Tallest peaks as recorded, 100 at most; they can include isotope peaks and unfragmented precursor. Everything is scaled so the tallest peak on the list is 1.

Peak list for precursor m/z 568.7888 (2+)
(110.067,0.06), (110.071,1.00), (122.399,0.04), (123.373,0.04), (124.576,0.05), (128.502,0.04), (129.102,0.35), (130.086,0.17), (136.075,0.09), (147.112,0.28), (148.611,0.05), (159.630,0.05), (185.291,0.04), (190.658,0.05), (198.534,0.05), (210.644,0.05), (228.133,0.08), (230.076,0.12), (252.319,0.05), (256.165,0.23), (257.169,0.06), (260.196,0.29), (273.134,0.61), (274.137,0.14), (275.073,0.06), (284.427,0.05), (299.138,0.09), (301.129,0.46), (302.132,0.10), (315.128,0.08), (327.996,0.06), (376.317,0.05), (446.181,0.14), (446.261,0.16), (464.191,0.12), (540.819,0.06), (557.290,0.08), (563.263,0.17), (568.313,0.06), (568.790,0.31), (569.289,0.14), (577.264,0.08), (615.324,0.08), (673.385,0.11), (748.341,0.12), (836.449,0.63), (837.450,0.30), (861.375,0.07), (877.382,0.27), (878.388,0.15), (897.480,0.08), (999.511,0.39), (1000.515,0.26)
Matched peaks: 147.112 = y1, 260.196 = y2, 446.261 = y4, 673.385 = y6, 836.449 = y7, 301.129 = b2, 464.191 = b3, 563.263 = b4, 748.341 = b6, 877.382 = b7, 129.102 = y1-H2O, 130.086 = y1-NH3, 557.290 = y5-NH3, 446.181 = b3-H2O, 273.134 = a2, 568.790 = precursor++, 228.133 = int. VQ, 315.128 = int. QGE, 110.071 = imm. H, 136.075 = imm. Y, 274.137 = a2 M+1, 302.132 = b2 M+1, 569.289 = precursor++ M+1, 837.450 = y7 M+1, 878.388 = b7 M+1
Proposed peptides:
- H[Oxidation]FYVQGELK (prob. 0.30)
- anything else (prob. 0.70)
Precursor neutral mass: 1135.563 Da

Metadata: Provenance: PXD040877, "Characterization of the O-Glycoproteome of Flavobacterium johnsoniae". Taxon: Flavobacterium johnsoniae UW101. Experimental condition: strain: UW101; extract: SDS-PAGE gel bands, trypsin digest. Digestion: trypsin. Acquisition instrument: Orbitrap Fusion Lumos.